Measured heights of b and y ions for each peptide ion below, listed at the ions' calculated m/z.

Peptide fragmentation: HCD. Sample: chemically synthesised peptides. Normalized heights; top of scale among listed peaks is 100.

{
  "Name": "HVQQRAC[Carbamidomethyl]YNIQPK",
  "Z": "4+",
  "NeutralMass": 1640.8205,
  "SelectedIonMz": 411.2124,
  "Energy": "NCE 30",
  "peaks": [[147.113,20,"y(1)"],[237.135,24,"b(2)"],[243.158,2,"y(4) 2+"],[244.166,53,"y(2)"],[325.180,11,"b(5) 2+"],[360.699,19,"b(6) 2+"],[372.224,4,"y(3)"],[440.714,100,"b(7) 2+"],[485.308,12,"y(4)"],[522.246,22,"b(8) 2+"],[579.267,36,"b(9) 2+"],[599.351,6,"y(5)"],[635.809,18,"b(10) 2+"]]
}

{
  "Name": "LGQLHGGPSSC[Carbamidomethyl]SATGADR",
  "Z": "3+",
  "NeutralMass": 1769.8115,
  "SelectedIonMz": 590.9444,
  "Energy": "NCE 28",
  "peaks": [[171.113,3,"b(2)"],[175.119,10,"y(1)"],[260.130,9,"y(5) 2+"],[299.171,6,"b(3)"],[332.182,3,"b(7) 2+"],[361.183,6,"y(3)"],[418.204,66,"y(4)"],[419.180,8,"y(8) 2+"],[424.225,9,"b(9) 2+"],[462.696,4,"y(9) 2+"],[467.741,14,"b(10) 2+"],[519.252,100,"y(5)"],[547.756,9,"b(11) 2+"],[549.314,5,"b(5)"],[554.738,7,"y(11) 2+"],[590.289,57,"y(6)"],[611.759,4,"y(13) 2+"],[626.791,6,"b(13) 2+"],[663.357,4,"b(7)"],[677.314,98,"b(14) 2+"],[677.321,98,"y(7)"],[680.289,5,"y(14) 2+"],[736.831,5,"y(15) 2+"],[800.860,5,"y(16) 2+"],[837.352,20,"y(8)"],[847.442,11,"b(9)"],[924.384,8,"y(9)"],[934.474,12,"b(10)"],[1011.416,4,"y(10)"],[1094.505,4,"b(11)"],[1181.537,3,"b(12)"]]
}

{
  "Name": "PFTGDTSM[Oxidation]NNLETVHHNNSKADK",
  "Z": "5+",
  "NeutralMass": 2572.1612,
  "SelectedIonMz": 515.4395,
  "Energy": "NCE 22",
  "peaks": [[147.113,6,"y(1)"],[245.128,6,"b(2)"],[460.560,15,"y(12) 3+"],[498.255,45,"y(13) 3+"],[518.225,33,"b(5)"],[525.757,10,"y(9) 2+"],[536.269,35,"y(14) 3+"],[574.284,100,"y(15) 3+"],[575.292,12,"y(10) 2+"],[619.272,24,"b(6)"],[623.295,81,"y(16) 3+"],[625.815,13,"y(11) 2+"],[652.306,15,"y(17) 3+"],[690.337,22,"y(12) 2+"],[706.304,8,"b(7)"],[746.879,10,"y(13) 2+"]]
}

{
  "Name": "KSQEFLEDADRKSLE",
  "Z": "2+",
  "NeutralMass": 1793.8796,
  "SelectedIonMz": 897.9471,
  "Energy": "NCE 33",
  "peaks": [[148.060,26,"y(1)"],[216.134,15,"b(2)"],[473.235,20,"b(4)"],[620.304,23,"b(5)"],[632.373,64,"y(5)"],[790.384,32,"y(13) 2+"],[818.437,73,"y(7)"],[833.900,60,"y(14) 2+"],[933.464,49,"y(8)"],[977.457,29,"b(8)"],[1062.506,100,"y(9)"],[1175.590,93,"y(10)"],[1322.659,90,"y(11)"],[1451.701,41,"y(12)"]]
}

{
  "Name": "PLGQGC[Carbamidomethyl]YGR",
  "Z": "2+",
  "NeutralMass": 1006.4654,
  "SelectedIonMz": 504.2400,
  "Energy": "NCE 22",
  "peaks": [[211.144,42,"b(2)"],[268.166,2,"b(3)"],[396.224,11,"b(4)"],[455.714,10,"y(8) 2+"],[612.256,15,"y(5)"],[740.314,4,"y(6)"],[797.336,100,"y(7)"],[910.420,15,"y(8)"]]
}

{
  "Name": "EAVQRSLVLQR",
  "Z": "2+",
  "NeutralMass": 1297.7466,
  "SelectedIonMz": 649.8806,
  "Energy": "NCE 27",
  "peaks": [[175.119,84,"y(1)"],[201.087,22,"b(2)"],[300.155,7,"b(3)"],[303.178,10,"y(2)"],[416.262,22,"y(3)"],[500.307,8,"y(8) 2+"],[515.330,14,"y(4)"],[584.315,16,"b(5)"],[585.359,100,"y(10) 2+"],[628.414,6,"y(5)"],[671.347,9,"b(6)"],[715.446,41,"y(6)"],[784.431,13,"b(7)"],[883.500,42,"b(8)"],[996.584,36,"b(9)"],[1124.642,50,"b(10)"]]
}

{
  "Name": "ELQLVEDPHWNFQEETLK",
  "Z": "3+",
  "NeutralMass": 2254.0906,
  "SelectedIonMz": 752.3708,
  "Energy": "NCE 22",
  "peaks": [[147.113,3,"y(1)"],[243.134,10,"b(2)"],[371.193,15,"b(3)"],[484.277,7,"b(4)"],[583.345,8,"b(5)"],[714.849,100,"y(11) 2+"],[772.362,16,"y(12) 2+"],[827.415,7,"b(7)"],[836.884,85,"y(13) 2+"],[886.418,80,"y(14) 2+"],[942.960,60,"y(15) 2+"],[1006.989,20,"y(16) 2+"]]
}

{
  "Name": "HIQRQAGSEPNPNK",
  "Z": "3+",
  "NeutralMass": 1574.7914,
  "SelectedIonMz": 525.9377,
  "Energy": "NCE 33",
  "peaks": [[147.113,17,"y(1)"],[251.150,21,"b(2)"],[358.208,33,"y(3)"],[396.217,23,"b(7) 2+"],[504.254,94,"b(9) 2+"],[552.781,35,"b(10) 2+"],[569.304,31,"y(5)"],[609.802,100,"b(11) 2+"],[663.331,37,"y(12) 2+"],[719.873,72,"y(13) 2+"],[1007.502,34,"b(9)"]]
}

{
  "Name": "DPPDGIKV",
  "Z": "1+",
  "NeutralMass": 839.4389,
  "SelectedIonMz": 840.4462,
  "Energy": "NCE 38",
  "peaks": [[213.087,23,"b(2)"],[246.181,37,"y(2)"],[310.140,23,"b(3)"],[595.272,16,"b(6)"],[628.366,23,"y(6)"],[725.419,100,"y(7)"]]
}

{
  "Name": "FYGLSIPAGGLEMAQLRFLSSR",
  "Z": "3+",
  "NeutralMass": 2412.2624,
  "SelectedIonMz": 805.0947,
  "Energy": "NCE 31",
  "peaks": [[175.119,3,"y(1)"],[311.139,6,"b(2)"],[368.160,13,"b(3)"],[481.245,2,"b(4)"],[568.277,2,"b(5)"],[604.832,2,"y(10) 2+"],[754.406,1,"y(13) 2+"],[778.413,1,"b(7)"],[782.917,3,"y(14) 2+"],[818.435,3,"y(15) 2+"],[866.962,100,"y(16) 2+"],[923.504,10,"y(17) 2+"],[963.493,1,"b(10)"],[967.020,24,"y(18) 2+"],[1023.562,2,"y(19) 2+"],[1052.073,20,"y(20) 2+"],[1133.604,1,"y(21) 2+"],[1208.657,5,"y(10)"]]
}

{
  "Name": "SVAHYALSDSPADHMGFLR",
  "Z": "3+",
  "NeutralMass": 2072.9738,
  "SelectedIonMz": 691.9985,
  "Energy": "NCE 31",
  "peaks": [[175.119,31,"y(1)"],[187.108,33,"b(2)"],[258.145,7,"b(3)"],[288.203,9,"y(2)"],[380.700,39,"y(6) 2+"],[395.204,67,"b(4)"],[435.271,7,"y(3)"],[438.213,17,"y(7) 2+"],[472.727,3,"b(9) 2+"],[473.732,10,"y(8) 2+"],[492.293,81,"y(4)"],[516.243,5,"b(10) 2+"],[522.258,98,"y(9) 2+"],[558.267,43,"b(5)"],[564.770,2,"b(11) 2+"],[565.774,100,"y(10) 2+"],[600.288,9,"b(12) 2+"],[623.333,82,"y(5)"],[629.304,40,"b(6)"],[657.802,7,"b(13) 2+"],[666.804,42,"y(12) 2+"],[723.346,34,"y(13) 2+"],[726.331,9,"b(14) 2+"],[742.388,27,"b(7)"],[758.864,49,"y(14) 2+"],[760.392,68,"y(6)"],[791.851,2,"b(15) 2+"],[820.362,2,"b(16) 2+"],[829.420,7,"b(8)"],[840.396,57,"y(15) 2+"],[875.419,39,"y(7)"],[908.925,11,"y(16) 2+"],[944.444,38,"y(17) 2+"],[944.447,38,"b(9)"],[946.456,38,"y(8)"],[950.438,2,"b(18) 2+"],[1031.479,19,"b(10)"],[1043.509,60,"y(9)"],[1130.541,22,"y(10)"],[1199.569,2,"b(12)"],[1245.568,12,"y(11)"],[1314.596,14,"b(13)"],[1332.600,17,"y(12)"],[1445.684,4,"y(13)"],[1516.721,5,"y(14)"]]
}

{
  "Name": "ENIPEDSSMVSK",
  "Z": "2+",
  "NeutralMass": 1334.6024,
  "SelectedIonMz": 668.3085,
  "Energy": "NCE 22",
  "peaks": [[147.113,1,"y(1)"],[234.145,3,"y(2)"],[244.093,35,"b(2)"],[333.213,1,"y(3)"],[357.177,24,"b(3)"],[464.254,1,"y(4)"],[490.224,52,"y(9) 2+"],[546.766,8,"y(10) 2+"],[551.286,1,"y(5)"],[583.272,1,"b(5)"],[638.318,2,"y(6)"],[753.345,2,"y(7)"],[882.387,4,"y(8)"],[979.440,100,"y(9)"],[1092.524,3,"y(10)"],[1102.472,1,"b(10)"]]
}

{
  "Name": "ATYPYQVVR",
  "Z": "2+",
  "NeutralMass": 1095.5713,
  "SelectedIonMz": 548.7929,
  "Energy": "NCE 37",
  "peaks": [[173.092,6,"b(2)"],[175.119,11,"y(1)"],[274.187,3,"y(2)"],[332.692,1,"y(5) 2+"],[373.256,7,"y(3)"],[381.219,22,"y(6) 2+"],[462.751,2,"y(7) 2+"],[501.314,21,"y(4)"],[664.378,32,"y(5)"],[761.430,100,"y(6)"],[924.494,16,"y(7)"],[1025.542,1,"y(8)"]]
}

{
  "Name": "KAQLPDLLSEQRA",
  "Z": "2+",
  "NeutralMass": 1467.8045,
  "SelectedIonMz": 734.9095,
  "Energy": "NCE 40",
  "peaks": [[200.139,19,"b(2)"],[246.156,9,"y(2)"],[328.198,32,"b(3)"],[374.215,54,"y(3)"],[441.282,18,"b(4)"],[503.257,7,"y(4)"],[514.772,2,"y(9) 2+"],[571.314,1,"y(10) 2+"],[590.289,20,"y(5)"],[653.362,1,"b(6)"],[703.373,14,"y(6)"],[766.446,1,"b(7)"],[816.457,67,"y(7)"],[931.484,13,"y(8)"],[1028.537,100,"y(9)"],[1141.621,14,"y(10)"],[1269.680,6,"y(11)"],[1340.717,5,"y(12)"]]
}